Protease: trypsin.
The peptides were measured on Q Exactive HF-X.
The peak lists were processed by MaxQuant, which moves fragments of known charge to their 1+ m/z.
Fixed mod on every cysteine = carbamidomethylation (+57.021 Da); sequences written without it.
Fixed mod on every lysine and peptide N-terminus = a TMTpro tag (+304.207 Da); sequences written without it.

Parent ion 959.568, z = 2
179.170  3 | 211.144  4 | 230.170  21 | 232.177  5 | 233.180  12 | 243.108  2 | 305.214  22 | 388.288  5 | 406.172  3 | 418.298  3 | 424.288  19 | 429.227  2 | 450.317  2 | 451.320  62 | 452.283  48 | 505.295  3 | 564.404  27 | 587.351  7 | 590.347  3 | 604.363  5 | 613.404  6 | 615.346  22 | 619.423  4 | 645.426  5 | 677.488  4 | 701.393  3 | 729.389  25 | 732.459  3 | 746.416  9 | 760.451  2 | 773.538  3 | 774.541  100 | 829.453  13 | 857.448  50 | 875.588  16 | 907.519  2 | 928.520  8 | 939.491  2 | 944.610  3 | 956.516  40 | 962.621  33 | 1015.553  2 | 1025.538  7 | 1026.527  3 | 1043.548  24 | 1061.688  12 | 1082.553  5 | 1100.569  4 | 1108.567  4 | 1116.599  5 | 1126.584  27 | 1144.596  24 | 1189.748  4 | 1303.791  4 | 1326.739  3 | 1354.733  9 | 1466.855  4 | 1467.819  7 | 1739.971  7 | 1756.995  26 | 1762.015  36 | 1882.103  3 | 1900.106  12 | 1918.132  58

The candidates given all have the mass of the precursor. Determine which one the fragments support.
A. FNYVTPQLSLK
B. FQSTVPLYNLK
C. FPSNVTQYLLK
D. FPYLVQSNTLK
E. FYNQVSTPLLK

Best fit: E
Matched fragment ions of the b and y series: 8 for A, 6 for B, 7 for C, 6 for D and 19 for E.

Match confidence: firm, 99%
Assignments: y1 at 451.320, y2 at 564.404, y3 at 677.488, y4 at 774.541, y5 at 875.588, y6 at 962.621, y7 at 1061.688, y8 at 1189.748, y9 at 1303.791, y10 at 1466.855, b1 at 452.283, b2 at 615.346, b3 at 729.389, b4 at 857.448, b5 at 956.516, b6 at 1043.548, b7 at 1144.596, b9 at 1354.733, b10 at 1467.819, y6-18 at 944.610, b5-17 at 939.491, b6-18 at 1025.538, b6-17 at 1026.527, b7-18 at 1126.584, a1 at 424.288, a2 at 587.351, a3 at 701.393, a4 at 829.453, a5 at 928.520, a6 at 1015.553, a7 at 1116.599, a9 at 1326.739, prec at 1918.132, int(PL) at 211.144, int(NQ) at 243.108, int(YNQ) at 406.172, cleaved tag at 305.214